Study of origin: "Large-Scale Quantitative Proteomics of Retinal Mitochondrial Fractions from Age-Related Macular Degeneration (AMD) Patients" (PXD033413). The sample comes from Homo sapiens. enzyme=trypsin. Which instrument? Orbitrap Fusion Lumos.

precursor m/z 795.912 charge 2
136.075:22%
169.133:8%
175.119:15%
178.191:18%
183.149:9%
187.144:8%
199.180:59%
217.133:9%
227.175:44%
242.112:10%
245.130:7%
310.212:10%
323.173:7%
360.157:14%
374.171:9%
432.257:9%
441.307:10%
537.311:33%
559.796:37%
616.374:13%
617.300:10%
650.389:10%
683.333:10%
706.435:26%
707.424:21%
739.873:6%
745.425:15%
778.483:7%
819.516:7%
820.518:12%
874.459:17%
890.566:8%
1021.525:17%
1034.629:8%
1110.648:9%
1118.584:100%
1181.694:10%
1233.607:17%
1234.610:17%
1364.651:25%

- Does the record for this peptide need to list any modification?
  Modifications to report: none.

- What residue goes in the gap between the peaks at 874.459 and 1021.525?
  The distance between the peaks is 147.066, which fits the residue mass of phenylalanine (F), 147.068.

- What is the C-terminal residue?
  The residue is arginine (R).

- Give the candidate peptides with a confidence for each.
  ILMDPFEEALKER
Conf.: 0.99
Not ruled out: n/a

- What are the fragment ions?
  175.12 y1, 199.18 a2, 227.18 b2, 245.13 internal LM, 360.16 internal LMD, 374.17 internal PFE, 432.26 y3, 559.80 y9 2+, 616.37 y5, 617.30 y10 2+, 745.43 y6, 874.46 y7, 1021.53 y8, 1118.58 y9, 1233.61 y10, 1234.61 y10 iso1, 1364.65 y11

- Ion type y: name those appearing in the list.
  y1, y3, y5, y6, y7, y8, y9, y10 and y11.

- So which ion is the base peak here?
  The ion y9 accounts for m/z 1118.584: the last 9 residues (PFEEALKER), charge 1+.

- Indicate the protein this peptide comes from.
  Long-chain-fatty-acid--CoA ligase 6 (ACSL6, Q9UKU0), residues 225 to 237.

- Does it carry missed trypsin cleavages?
  1, on the C-terminal side of K11.